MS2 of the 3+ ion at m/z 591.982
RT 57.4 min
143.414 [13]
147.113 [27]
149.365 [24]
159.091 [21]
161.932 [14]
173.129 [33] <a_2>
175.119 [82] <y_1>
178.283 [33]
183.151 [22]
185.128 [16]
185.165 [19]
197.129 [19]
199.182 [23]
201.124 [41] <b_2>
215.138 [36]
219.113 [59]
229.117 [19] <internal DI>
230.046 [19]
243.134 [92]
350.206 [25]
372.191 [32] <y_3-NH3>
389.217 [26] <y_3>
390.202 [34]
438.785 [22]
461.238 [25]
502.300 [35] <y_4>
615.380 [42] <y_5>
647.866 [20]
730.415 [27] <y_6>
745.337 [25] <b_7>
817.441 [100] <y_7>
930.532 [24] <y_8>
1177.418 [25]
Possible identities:
1) VTGTEEQVLSDILVDR (confident)
Elemental formula: C75H128N20O29 | Monoisotopic mass: 1772.9156 Da | Bond coverage: 9 of 15 | Neutral mass: 1772.924 Da

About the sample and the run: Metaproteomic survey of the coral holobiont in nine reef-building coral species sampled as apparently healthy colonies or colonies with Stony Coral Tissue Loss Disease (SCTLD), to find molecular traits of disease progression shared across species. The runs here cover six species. Proteolysis was carried out with trypsin. MS used: Orbitrap Fusion Lumos.